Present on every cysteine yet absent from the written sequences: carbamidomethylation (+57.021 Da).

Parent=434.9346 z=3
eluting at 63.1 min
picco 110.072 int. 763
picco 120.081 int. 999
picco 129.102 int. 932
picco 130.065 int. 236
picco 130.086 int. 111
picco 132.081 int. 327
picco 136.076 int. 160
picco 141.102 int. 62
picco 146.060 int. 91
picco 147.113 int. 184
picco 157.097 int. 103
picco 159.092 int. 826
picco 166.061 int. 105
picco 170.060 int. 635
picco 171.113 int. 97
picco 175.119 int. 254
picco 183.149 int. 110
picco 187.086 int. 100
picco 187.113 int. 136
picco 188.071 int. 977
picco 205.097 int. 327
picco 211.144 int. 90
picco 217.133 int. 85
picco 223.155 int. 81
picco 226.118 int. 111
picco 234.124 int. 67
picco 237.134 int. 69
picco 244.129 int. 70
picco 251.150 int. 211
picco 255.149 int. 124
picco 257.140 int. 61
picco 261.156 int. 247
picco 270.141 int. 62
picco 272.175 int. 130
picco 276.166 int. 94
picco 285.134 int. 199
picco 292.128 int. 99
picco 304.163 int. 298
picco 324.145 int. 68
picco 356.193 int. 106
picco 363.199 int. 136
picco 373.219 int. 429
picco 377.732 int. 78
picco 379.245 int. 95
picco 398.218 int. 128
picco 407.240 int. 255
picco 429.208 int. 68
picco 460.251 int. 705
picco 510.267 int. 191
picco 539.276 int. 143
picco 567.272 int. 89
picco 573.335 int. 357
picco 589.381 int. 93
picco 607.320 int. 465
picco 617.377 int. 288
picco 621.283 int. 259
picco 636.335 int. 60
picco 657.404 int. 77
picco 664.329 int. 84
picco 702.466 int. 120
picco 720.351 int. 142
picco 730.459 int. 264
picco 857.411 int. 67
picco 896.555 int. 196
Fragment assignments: y1+ 175.119; y2+ 276.166; y3+ 373.219; y3++ 187.113; y4+ 460.251; y5+ 573.335; y8+ 896.555; b2+ 157.097; b4+ 407.240; b6+ 617.377; b7+ 730.459; y3-NH3+ 356.193; a2+ 129.102; a4+ 379.245; a6+ 589.381; a7+ 702.466; H immonium 110.072
Sequence: GVLHPLIISPTR (99%)
Molecular formula: C60H103N17O15
Theoretical neutral mass: 1301.7820 Da
Error: +0.0 ppm
Cleavages seen: 8 of 11
Measured neutral mass: 1301.782 Da

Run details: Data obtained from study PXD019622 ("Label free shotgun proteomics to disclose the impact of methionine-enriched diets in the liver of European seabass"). The sample was sourced from Dicentrarchus labrax. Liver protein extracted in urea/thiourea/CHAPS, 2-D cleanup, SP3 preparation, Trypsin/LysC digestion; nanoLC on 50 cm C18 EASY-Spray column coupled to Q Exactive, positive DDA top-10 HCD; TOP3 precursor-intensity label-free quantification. Conditions of this sample: material: liver; time: 85 days of feeding. Protein digestion was performed with trypsin. Measurements were performed with Q Exactive as the instrument.